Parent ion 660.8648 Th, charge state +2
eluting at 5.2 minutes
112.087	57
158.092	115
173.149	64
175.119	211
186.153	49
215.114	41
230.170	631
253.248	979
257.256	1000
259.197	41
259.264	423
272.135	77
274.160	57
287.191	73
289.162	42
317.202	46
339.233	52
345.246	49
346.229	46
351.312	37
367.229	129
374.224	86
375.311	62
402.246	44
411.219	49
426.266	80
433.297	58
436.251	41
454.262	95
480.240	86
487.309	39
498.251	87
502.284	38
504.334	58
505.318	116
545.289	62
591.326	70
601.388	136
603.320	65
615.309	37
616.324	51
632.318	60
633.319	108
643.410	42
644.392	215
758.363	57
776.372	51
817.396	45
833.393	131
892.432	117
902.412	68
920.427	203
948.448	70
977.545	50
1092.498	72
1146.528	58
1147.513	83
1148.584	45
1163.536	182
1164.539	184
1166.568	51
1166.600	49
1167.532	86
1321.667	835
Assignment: [+229.1629]-SGQNSNAGK[+229.1629] 90%
PTMs: a TMT 6/10/11-plex tag on the N-terminus and a TMT 6/10/11-plex tag on K9; Calculated mass: 1319.7199 Da; Mass error: -3.7 ppm; Species: Pisum sativum; Measured neutral mass: 1319.715 Da
Ion assignments: y2 +GK[+229.1629] at 433.297; y3 +A at 504.334; b1 +[+229.1629]-S at 317.202; b2 +G at 374.224; b3 +Q at 502.284; b4 +N at 616.324; b6 +SN at 817.396; y3-NH3 at 487.309; a2 at 346.229; intact tag at 230.170

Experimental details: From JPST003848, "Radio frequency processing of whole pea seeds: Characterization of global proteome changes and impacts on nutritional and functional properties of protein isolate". Derived from Lathyrus oleraceus subsp. oleraceus. Sample conditions: material: seed protein isolate. The enzyme used for digestion was trypsin. MS used: Q Exactive.